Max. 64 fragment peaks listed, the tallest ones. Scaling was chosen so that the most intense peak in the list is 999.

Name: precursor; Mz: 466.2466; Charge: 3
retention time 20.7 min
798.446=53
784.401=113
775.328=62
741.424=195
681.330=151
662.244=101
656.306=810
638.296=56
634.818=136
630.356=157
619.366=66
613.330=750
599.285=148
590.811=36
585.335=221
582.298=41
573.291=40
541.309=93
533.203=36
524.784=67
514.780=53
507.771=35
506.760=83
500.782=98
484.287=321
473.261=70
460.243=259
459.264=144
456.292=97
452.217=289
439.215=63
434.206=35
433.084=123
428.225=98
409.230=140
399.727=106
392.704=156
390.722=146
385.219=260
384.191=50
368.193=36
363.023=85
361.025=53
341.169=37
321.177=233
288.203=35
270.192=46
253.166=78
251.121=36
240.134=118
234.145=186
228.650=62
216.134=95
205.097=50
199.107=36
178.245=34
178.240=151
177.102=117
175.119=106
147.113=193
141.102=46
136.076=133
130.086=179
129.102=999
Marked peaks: y1 +K = 147.113 | y2 +S = 234.145 | y3 +S = 321.177 | y4 +M = 452.217 | y5 +F = 599.285 | y6 +G = 656.306 | y7 +K = 784.401 | y7++ = 392.704 | y9++ +VE = 506.760 | b2 +LR = 270.192 | b3 +D = 385.219 | b4 +V = 484.287 | b5 +E = 613.330 | b6 +K = 741.424 | b7 +G = 798.446 | b7++ = 399.727 | b8++ +F = 473.261 | b10++ +MS = 582.298 | y1-H2O = 129.102 | y1-NH3 = 130.086 | y2-H2O = 216.134 | y4-H2O = 434.206 | y6-H2O = 638.296 | y7-NH3++ = 384.191 | b2-NH3 = 253.166 | b3-NH3 = 368.193 | b7-H2O++ = 390.722 | b10-H2O++ = 573.291 | a4 = 456.292 | a5 = 585.335 | precursor-H2O+++ = 460.243 | int(GF-CO) = 177.102 | int(GF) = 205.097
Possible identities:
* LRDVEKGFMSSK: 0.99
PTMs: none | Molecular formula: C60H101N17O19S | Theoretical neutral mass: 1395.7180 Da | Share of listed intensity explained: 72% | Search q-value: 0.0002 | Protein's organism: Homo sapiens | Measured neutral mass: 1395.718 Da

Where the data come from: The specimen is from Homo sapiens. The study asks whether post-translational modifications of soluble and aggregated tau distinguish Alzheimer's disease, 4R-tauopathies and 3R-tauopathies. Post mortem cortex from Alzheimer's disease, corticobasal degeneration, Pick's disease, frontotemporal lobar degeneration and non-demented control donors was split into sarkosyl-soluble and sarkosyl-insoluble fractions. These were analysed by untargeted and targeted LC-MS/MS. Digestion was done with trypsin. The spectra come from Orbitrap Fusion Lumos, and fragmentation was by HCD.